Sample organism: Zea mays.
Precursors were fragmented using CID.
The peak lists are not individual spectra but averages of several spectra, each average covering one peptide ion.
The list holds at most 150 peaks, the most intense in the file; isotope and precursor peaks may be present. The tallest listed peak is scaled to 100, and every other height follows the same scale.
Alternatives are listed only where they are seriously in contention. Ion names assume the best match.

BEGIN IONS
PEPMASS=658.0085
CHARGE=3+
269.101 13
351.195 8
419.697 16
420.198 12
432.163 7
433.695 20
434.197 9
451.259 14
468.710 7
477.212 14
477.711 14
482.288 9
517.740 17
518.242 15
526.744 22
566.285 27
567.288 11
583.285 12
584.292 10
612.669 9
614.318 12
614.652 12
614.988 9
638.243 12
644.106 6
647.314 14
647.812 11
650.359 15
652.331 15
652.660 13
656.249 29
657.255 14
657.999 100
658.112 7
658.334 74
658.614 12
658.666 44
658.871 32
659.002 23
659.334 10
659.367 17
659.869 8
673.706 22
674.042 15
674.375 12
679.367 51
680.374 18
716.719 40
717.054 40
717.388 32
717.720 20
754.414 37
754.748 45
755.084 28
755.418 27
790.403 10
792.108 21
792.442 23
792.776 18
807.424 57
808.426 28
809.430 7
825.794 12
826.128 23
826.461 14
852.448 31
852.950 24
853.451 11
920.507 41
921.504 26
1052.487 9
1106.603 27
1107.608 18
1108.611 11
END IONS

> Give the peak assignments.
m/z 451.259: y3
m/z 566.285: y4
m/z 679.367: y5
m/z 807.424: y6
m/z 920.507: y7
m/z 1106.603: y9
m/z 852.448: y14^2
m/z 614.318: y15^3
m/z 269.101: b2
m/z 432.163: b3
m/z 656.249: b5
m/z 433.695: b7^2
m/z 477.212: b8^2
m/z 1052.487: b9
m/z 526.744: b9^2
m/z 583.285: b10^2
m/z 647.314: b11^2
m/z 790.403: y6-NH3
m/z 650.359: y11-NH3^2
m/z 638.243: b5-H2O
m/z 517.740: b9-H2O^2
m/z 657.999: precursor^3
m/z 434.197: b7^2 M+1
m/z 477.711: b8^2 M+1
m/z 518.242: b9-H2O^2 M+1
m/z 567.288: y4 M+1
m/z 614.652: y15^3 M+1
m/z 614.988: y15^3 M+2
m/z 647.812: b11^2 M+1
m/z 657.255: b5 M+1
m/z 658.334: precursor^3 M+1
m/z 658.666: precursor^3 M+2
m/z 659.002: precursor^3 M+3
m/z 680.374: y5 M+1
m/z 808.426: y6 M+1
m/z 809.430: y6 M+2
m/z 852.950: y14^2 M+1
m/z 853.451: y14^2 M+2
m/z 921.504: y7 M+1
m/z 1107.608: y9 M+1
m/z 1108.611: y9 M+2

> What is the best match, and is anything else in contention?
MHYSHPISVLQLDYLR
Probability correct: 99%